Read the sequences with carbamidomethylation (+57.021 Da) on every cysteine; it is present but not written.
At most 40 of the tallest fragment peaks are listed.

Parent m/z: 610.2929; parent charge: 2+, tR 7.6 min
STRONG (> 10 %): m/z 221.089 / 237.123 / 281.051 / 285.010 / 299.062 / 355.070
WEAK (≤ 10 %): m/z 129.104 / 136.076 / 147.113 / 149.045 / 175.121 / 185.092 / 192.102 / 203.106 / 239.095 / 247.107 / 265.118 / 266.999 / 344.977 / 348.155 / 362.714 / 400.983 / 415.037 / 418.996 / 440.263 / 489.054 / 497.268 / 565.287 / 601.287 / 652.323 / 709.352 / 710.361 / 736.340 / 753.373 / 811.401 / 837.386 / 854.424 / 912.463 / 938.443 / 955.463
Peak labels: 147.113: y1, 565.287: y5, 652.323: y6, 753.373: y7, 854.424: y8, 955.463: y9, 265.118: b2, 129.104: y1-H2O, 736.340: y7-NH3, 837.386: y8-NH3, 938.443: y9-NH3, 247.107: b2-H2O, 348.155: b3-H2O, 237.123: a2, 601.287: precursor-H2O++, 136.076: imm(Y)
Peptide candidates:
- YTTTTSSSSR[Deamidated]K, probability 75%
Observed mass: 1218.571 Da

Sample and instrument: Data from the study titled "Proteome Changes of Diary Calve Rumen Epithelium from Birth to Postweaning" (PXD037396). The sample was taken from Bos taurus. Conditions of this sample: strain: Holstein; material: rumen epithelium. Digestion was done with trypsin. The instrument was Q Exactive HF, and the fragmentation method was HCD.